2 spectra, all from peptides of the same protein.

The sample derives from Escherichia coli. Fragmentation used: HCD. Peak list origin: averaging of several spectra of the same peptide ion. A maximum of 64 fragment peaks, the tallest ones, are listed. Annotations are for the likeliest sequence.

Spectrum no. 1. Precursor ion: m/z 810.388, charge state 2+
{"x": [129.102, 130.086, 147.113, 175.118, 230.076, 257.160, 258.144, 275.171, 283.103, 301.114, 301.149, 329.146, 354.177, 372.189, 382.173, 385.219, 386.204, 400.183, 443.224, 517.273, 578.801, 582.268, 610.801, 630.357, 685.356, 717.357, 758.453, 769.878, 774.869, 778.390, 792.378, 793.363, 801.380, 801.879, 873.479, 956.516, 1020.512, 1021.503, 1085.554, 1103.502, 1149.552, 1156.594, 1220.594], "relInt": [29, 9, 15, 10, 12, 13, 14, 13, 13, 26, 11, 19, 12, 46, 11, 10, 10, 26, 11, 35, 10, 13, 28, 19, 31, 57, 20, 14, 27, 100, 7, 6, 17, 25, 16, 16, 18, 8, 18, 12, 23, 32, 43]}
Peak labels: {"147.113": "y1", "275.171": "y2", "517.273": "y4", "630.357": "y5", "758.453": "y6", "873.479": "y7", "1020.512": "y8", "1149.552": "y9", "1220.594": "y10", "610.801": "y10 2+", "717.357": "y13 2+", "774.869": "y14 2+", "301.114": "b4", "400.183": "b5", "1103.502": "b11", "129.102": "y1-H2O", "130.086": "y1-NH3", "257.160": "y2-H2O", "258.144": "y2-NH3", "385.219": "y3-H2O", "386.204": "y3-NH3", "956.516": "y8-CH4SO", "1085.554": "y9-CH4SO", "1156.594": "y10-CH4SO", "578.801": "y10-CH4SO 2+", "685.356": "y13-CH4SO 2+", "283.103": "b4-H2O", "382.173": "b5-H2O", "372.189": "a5", "778.390": "p-CH4SO 2+", "801.380": "p-H2O 2+", "801.879": "p-NH3 2+", "230.076": "internal N[Deamidated]GG", "329.146": "internal N[Deamidated]GGV", "1021.503": "y8 13C"}
Peptide: AN[Deamidated]GGVAEM[Oxidation]DKINQQK
How sure: 99%

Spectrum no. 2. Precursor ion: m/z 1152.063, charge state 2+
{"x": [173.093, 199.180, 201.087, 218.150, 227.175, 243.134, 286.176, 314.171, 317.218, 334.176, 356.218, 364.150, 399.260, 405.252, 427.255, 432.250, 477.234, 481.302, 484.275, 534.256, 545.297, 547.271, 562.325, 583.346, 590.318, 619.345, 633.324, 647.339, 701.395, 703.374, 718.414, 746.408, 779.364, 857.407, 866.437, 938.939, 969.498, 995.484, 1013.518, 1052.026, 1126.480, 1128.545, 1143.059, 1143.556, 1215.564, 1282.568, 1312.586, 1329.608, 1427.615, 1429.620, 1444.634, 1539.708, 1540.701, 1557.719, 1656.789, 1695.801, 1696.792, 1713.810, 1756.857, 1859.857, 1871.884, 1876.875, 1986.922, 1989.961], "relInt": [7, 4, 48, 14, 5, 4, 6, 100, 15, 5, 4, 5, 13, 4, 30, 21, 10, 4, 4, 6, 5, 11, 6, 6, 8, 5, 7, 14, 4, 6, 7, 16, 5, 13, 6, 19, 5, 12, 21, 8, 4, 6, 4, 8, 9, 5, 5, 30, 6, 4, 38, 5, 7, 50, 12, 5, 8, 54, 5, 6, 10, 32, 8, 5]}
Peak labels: {"218.150": "y2", "317.218": "y3", "432.250": "y4", "547.271": "y5", "703.374": "y6", "866.437": "y7", "1215.564": "y10", "1329.608": "y11", "1444.634": "y12", "1557.719": "y13", "779.364": "y13 2+", "1656.789": "y14", "1713.810": "y15", "857.407": "y15 2+", "1876.875": "y16", "938.939": "y16 2+", "1989.961": "y17", "995.484": "y17 2+", "1052.026": "y18 2+", "201.087": "b2", "314.171": "b3", "427.255": "b4", "590.318": "b5", "647.339": "b6", "746.408": "b7", "1756.857": "b15", "1871.884": "b16", "1986.922": "b17", "1312.586": "y11-NH3", "1427.615": "y12-NH3", "1539.708": "y13-H2O", "1540.701": "y13-NH3", "1695.801": "y15-H2O", "1696.792": "y15-NH3", "1859.857": "y16-NH3", "173.093": "a2", "286.176": "a3", "399.260": "a4", "562.325": "a5", "619.345": "a6", "718.414": "a7", "1143.059": "p-H2O 2+", "1143.556": "p-NH3 2+", "199.180": "internal LL-CO", "227.175": "internal LL", "243.134": "internal EL", "334.176": "internal LYG", "356.218": "internal ELL"}
Peptide: AELLYGVIDNSDFYRN[Deamidated]DVAK
How sure: 99%

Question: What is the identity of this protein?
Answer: Phosphoserine aminotransferase (serC, P23721).

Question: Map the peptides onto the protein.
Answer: ANGGVAEMDKINQQK (258-272), AELLYGVIDNSDFYRNDVAK (273-292).

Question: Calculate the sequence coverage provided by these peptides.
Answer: Residues covered: 35; residues in the protein: 362; coverage: 10%.